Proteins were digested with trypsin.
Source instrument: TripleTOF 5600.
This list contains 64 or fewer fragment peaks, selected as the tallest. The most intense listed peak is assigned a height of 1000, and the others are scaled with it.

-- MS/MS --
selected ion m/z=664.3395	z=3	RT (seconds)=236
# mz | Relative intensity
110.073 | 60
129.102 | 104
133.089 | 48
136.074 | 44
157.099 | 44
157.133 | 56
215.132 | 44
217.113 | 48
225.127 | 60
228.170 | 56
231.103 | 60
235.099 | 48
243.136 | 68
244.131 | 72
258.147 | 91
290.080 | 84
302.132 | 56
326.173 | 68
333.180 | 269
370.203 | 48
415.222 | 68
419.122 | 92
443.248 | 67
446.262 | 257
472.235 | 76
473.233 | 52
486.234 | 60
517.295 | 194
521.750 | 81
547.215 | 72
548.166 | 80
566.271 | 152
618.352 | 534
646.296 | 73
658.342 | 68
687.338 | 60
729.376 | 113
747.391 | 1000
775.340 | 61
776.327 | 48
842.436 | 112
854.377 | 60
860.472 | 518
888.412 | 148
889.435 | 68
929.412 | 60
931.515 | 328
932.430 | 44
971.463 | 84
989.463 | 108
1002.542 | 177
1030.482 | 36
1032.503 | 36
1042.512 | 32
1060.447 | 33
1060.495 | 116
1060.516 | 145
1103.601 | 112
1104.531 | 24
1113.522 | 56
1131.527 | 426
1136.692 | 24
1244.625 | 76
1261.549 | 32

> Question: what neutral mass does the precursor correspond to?
The expression (m/z − 1.00728) × 3 evaluates to 1989.997 Da.

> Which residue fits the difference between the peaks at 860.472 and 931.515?
The match is alanine (A): gap 71.043, residue mass 71.037.

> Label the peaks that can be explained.
y3 333.180, y4 446.262, y5 517.295, y6 618.352, y7 747.391, y8 860.472, y9 931.515, y10 1002.542, y11 1103.601, b2 228.170, b5 646.296, b6 775.340, b7 888.412, b8 989.463, b9 1060.495, b10 1131.527, b10(2+) 566.271, b11 1244.625, b12(2+) 687.338, y1-H2O 129.102, y2-H2O 258.147, y7-H2O 729.376, b8-H2O 971.463, b8-H2O(2+) 486.234, b9-H2O(2+) 521.750, b10-H2O 1113.522, a9 1032.503, prec-H2O(3+) 658.342, int EL 243.136, int TAA 244.131, int C[+57.0215]E 290.080, int ELTA 415.222, int C[+57.0215]EE 419.122, int C[+57.0215]EEE 548.166

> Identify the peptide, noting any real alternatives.
VKC[+57.0215]EEELTAAIETALGEK
Confidence: secure, 99%